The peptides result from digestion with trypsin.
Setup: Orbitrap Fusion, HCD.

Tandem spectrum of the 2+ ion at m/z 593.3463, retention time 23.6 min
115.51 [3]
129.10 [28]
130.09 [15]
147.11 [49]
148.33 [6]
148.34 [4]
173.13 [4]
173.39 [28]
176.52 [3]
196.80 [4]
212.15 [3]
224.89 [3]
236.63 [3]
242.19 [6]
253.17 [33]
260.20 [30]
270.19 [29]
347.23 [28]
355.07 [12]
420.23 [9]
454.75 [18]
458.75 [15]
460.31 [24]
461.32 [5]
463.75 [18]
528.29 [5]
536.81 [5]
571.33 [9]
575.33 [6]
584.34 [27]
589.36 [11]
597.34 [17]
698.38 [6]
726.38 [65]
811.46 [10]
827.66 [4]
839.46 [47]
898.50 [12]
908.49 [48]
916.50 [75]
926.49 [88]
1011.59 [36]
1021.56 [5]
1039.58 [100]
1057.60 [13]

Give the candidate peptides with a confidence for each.
1) LRPTQ[+0.9840]EISLK, probability 95%

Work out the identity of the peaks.
129.10 y1-H2O | 130.09 y1-NH3 | 147.11 y1 | 242.19 y2-H2O | 253.17 b2-NH3 | 260.20 y2 | 270.19 b2 | 347.23 y3 | 420.23 b7 2+ | 454.75 b8-H2O 2+ | 458.75 y8 2+ | 460.31 y4 | 463.75 b8 2+ | 528.29 y9-NH3 2+ | 536.81 y9 2+ | 584.34 p-H2O 2+ | 589.36 y5 | 597.34 b5 | 698.38 a6 | 726.38 b6 | 811.46 a7 | 839.46 b7 | 898.50 y8-H2O | 908.49 b8-H2O | 916.50 y8 | 926.49 b8 | 1011.59 a9 | 1021.56 b9-H2O | 1039.58 b9

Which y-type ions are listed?
y1, y2, y3, y4, y5, y8 and y9.

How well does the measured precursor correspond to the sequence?
The calculated m/z equals 593.3455; accordingly, the error equals +1.3 ppm.

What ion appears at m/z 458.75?
The peak at m/z 458.75 is the ion y8 2+, which here means the last 8 residues (PTQEISLK), charge 2+.

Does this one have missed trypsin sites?
None.